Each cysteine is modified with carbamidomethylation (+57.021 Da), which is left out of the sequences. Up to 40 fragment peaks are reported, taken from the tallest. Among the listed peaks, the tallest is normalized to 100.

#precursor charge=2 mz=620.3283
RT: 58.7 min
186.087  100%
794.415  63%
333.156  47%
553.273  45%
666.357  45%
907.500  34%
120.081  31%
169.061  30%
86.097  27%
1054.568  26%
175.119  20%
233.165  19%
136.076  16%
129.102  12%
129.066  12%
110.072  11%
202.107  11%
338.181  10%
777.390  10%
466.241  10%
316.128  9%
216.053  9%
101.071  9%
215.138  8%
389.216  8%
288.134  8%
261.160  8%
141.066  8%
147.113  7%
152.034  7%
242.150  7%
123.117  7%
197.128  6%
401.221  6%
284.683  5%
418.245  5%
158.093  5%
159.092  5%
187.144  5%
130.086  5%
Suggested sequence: GQFLQLSQYR 99%
Modified residues: none; Calculated mass: 1238.6408 Da; Precursor error: +1.0 ppm; Bond coverage: 8 of 9; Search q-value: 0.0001; Source protein: GDH/6PGL endoplasmic bifunctional protein (H6pd, Q8CFX1); Position in protein: 97-106; Neutral mass: 1238.642 Da; Order not fixed by the main ion series: G1-Q2
Fragment annotation:
186.087  100% (b2)
794.415  63% (y6)
333.156  47% (b3)
553.273  45% (y4)
666.357  45% (y5)
907.500  34% (y7)
120.081  31% (immonium F)
169.061  30% (b2-NH3)
86.097  27% (immonium L/I)
1054.568  26% (y8)
175.119  20% (y1)
233.165  19% (internal-FL-CO)
136.076  16% (immonium Y)
129.102  12% (n/a)
129.066  12% (n/a)
110.072  11% (n/a)
202.107  11% (n/a)
338.181  10% (y2)
777.390  10% (y6-NH3)
466.241  10% (y3)
316.128  9% (b3-NH3)
216.053  9% (n/a)
101.071  9% (immonium Q)
215.138  8% (n/a)
389.216  8% (internal-QFL)
288.134  8% (n/a)
261.160  8% (internal-FL)
141.066  8% (n/a)
147.113  7% (n/a)
152.034  7% (n/a)
242.150  7% (internal-LQ)
123.117  7% (n/a)
197.128  6% (n/a)
401.221  6% (n/a)
284.683  5% (n/a)
418.245  5% (n/a)
158.093  5% (a2)
159.092  5% (n/a)
187.144  5% (n/a)
130.086  5% (n/a)

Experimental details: The sample was taken from Mus musculus. Proteins were proteolysed with trypsin. Fragmentation = HCD.